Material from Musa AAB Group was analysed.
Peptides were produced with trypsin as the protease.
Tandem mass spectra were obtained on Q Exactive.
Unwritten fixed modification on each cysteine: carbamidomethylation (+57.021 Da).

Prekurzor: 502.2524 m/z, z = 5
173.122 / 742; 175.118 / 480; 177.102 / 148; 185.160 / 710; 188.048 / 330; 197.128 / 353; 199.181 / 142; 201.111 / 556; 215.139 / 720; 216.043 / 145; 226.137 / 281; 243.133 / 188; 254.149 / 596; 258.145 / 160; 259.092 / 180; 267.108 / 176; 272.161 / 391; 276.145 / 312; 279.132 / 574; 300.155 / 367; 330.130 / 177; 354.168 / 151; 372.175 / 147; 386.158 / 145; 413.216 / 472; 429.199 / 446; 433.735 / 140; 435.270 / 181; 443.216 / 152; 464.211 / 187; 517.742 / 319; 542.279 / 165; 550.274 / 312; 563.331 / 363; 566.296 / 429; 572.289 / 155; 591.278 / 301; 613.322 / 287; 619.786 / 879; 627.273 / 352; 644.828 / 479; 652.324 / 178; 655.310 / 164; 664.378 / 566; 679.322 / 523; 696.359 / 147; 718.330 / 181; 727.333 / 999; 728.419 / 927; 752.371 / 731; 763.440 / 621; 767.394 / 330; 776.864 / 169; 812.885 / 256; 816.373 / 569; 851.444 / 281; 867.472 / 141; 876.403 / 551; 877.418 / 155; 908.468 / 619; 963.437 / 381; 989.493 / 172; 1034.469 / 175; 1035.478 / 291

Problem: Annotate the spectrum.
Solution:
258.15	y2-H2O
272.16	a3
300.16	b3
330.13	AEE internal
354.17	EEI-H2O internal
372.18	EEI internal
413.22	y3
429.20	b4
443.22	AEEI internal
517.74	y8^2
542.28	b5
550.27	y4
591.28	y9^2
613.32	b6
619.79	y10^2
655.31	y11^2
679.32	y5
718.33	y13-H2O^2
727.33	y13^2
767.39	b8-H2O
776.86	y14^2
816.37	y6
963.44	y7
1034.47	y8

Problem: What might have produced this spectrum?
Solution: VAEEIAATVAVGSAGFAFHEHHEK
Conf.: 99%

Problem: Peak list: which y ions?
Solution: y3, y4, y5, y6, y7, y8, y9, y10, y11, y13 and y14.

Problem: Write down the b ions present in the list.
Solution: b3, b4, b5 and b6.

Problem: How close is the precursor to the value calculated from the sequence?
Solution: Compared with the calculated m/z (502.2521), the error amounts to +0.6 ppm.